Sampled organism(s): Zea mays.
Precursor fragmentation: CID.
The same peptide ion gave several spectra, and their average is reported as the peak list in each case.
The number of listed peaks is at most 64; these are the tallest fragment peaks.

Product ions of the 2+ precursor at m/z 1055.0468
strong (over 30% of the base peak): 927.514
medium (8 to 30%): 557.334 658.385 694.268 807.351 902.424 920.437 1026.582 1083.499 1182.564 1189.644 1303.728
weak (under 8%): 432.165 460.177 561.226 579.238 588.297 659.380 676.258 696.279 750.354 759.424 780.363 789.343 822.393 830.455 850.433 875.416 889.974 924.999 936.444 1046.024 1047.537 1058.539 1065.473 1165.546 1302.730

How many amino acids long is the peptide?
Peptide length = 20 residues.

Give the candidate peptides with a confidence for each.
N(deam)FASGTDILYVPATTPLATR
Est. probability: 99%

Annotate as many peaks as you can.
y9	927.51
b11	1182.56
b8	807.35
y10	1026.58
b9	920.44
y11	1189.64
b10	1083.50
y5	557.33
y6	658.39
b7	694.27
b9-H2O	902.42
b8-H2O	789.34
y7	759.42
y12	1302.73
b6	579.24
parent-H2O++	1046.02
b10-H2O	1065.47
b11-NH3	1165.55
b7-H2O	676.26
y6 iso1	659.38
b6-H2O	561.23
y8	830.46
b5-H2O	460.18

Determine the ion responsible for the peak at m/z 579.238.
m/z 579.238, ion b6, the first 6 residues (NFASGT), charge 1+.

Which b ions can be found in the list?
b6, b7, b8, b9, b10 and b11.